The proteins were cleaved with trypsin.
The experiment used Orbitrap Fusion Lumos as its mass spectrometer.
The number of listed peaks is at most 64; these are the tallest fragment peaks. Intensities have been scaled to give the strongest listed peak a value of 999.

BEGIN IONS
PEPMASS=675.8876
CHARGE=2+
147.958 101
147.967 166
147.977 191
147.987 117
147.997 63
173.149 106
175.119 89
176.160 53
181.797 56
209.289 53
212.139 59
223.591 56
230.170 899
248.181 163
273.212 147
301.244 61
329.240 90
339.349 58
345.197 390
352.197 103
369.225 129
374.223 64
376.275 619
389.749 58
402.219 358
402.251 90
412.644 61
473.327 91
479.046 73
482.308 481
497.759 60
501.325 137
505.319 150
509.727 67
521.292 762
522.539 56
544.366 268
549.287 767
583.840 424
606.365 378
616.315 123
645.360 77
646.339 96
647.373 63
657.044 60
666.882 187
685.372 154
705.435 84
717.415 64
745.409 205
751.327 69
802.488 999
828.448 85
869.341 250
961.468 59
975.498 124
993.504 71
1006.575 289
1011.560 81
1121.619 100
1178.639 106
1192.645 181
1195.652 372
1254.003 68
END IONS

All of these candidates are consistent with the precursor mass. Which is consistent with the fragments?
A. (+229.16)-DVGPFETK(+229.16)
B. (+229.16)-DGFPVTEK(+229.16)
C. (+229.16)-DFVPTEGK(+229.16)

B, which is (+229.16)-DGFPVTEK(+229.16).

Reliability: high
Ions assigned: 230.170 = tag ion; 345.197 = b1; 374.223 = a2; 376.275 = y1; 402.219 = b2; 505.319 = y2; 521.292 = a3; 549.287 = b3; 606.365 = y3; 646.339 = b4; 666.882 = prec-H2O 2+; 705.435 = y4; 717.415 = a5; 745.409 = b5; 802.488 = y5; 828.448 = b6-H2O; 975.498 = b7; 1006.575 = y7